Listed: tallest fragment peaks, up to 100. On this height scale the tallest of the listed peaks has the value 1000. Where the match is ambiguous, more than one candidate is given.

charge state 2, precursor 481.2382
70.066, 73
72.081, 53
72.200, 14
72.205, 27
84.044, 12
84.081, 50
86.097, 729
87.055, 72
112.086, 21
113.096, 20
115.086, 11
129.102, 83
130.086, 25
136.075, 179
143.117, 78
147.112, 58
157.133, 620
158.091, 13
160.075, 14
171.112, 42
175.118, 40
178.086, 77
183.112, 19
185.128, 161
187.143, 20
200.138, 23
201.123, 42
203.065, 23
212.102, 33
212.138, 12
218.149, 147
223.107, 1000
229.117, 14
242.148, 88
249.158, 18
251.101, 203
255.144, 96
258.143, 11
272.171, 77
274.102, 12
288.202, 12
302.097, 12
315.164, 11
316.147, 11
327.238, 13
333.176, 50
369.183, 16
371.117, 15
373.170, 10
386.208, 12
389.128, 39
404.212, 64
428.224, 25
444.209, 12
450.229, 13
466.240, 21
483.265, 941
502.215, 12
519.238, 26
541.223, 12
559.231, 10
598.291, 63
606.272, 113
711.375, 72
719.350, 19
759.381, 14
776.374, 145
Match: SYLDPNPR
How sure: almost certain
Mods: none | Chemical formula: C42H64N12O14 | Share of listed intensity explained: 61% | Bond coverage: 5 of 7 | Protein: Uncharacterized protein (NITMOv2_2263, A0A0K2GCT6) | Protein positions: 132-139 | Residues whose order the peaks leave open: S1-Y2, P5-N6
Fragment ions:
| m/z | ion |
|---|---|
| 70.066 | imm. P |
| 86.097 | imm. L/I |
| 87.055 | imm. N |
| 112.086 | imm. R-NH3 |
| 136.075 | imm. Y |
| 158.091 | y1-NH3 |
| 175.118 | y1 |
| 201.123 | LD-CO internal |
| 212.102 | PN internal |
| 223.107 | a2 |
| 229.117 | LD internal |
| 251.101 | b2 |
| 255.144 | y2-NH3 |
| 272.171 | y2 |
| 369.183 | y3-NH3 |
| 466.240 | y4-NH3 |
| 483.265 | y4 |
| 598.291 | y5 |
| 711.375 | y6 |

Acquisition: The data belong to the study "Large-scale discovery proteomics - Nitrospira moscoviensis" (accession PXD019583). This sample is of Nitrospira moscoviensis origin. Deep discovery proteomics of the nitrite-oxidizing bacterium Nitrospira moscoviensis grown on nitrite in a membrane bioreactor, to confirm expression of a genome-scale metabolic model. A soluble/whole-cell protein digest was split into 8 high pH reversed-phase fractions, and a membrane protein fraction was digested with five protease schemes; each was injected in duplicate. Recorded for this sample: run type: fraction series; strain: M-1; genome: NZ_CP011801.1; material: cells; medium: NOB mineral salts medium with nitrite; setting: membrane bioreactor, steady state; extract: soluble protein fraction, high pH reversed-phase fractionated; fraction: high pH fraction 2. Digestion enzyme: trypsin. The data come from Q Exactive.